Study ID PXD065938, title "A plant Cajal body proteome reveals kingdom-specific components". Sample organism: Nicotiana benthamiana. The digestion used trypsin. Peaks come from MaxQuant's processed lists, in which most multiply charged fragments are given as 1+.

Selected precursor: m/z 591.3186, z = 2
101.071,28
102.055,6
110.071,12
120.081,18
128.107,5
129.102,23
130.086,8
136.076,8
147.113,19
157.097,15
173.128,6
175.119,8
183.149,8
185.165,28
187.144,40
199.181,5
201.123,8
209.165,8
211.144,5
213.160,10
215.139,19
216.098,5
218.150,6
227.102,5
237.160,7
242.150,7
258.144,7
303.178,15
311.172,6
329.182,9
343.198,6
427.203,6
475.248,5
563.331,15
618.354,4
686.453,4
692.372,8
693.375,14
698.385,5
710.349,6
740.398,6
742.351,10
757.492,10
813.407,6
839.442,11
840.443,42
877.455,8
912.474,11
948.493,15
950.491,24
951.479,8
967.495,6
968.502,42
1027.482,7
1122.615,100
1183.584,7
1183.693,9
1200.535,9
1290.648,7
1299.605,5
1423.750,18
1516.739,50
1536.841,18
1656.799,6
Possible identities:
1) TLQFEFLGAR	99%
Elemental formula: C55H84N14O15
Mass error: -1.2 ppm
Cleavages seen: 6 of 9
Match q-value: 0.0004
Measured neutral mass: 1180.623 Da
Order not fixed by the main ion series: T1-L2, F6-L7, G8-A9
What each peak is: {"101.071": "imm Q", "102.055": "imm E", "120.081": "imm F", "175.119": "y1+", "187.144": "a2+", "215.139": "b2+", "242.150": "internal-LGA", "303.178": "y3+", "343.198": "b3+", "475.248": "y8-H2O++", "563.331": "y5+", "692.372": "y6+", "839.442": "y7+", "967.495": "y8+"}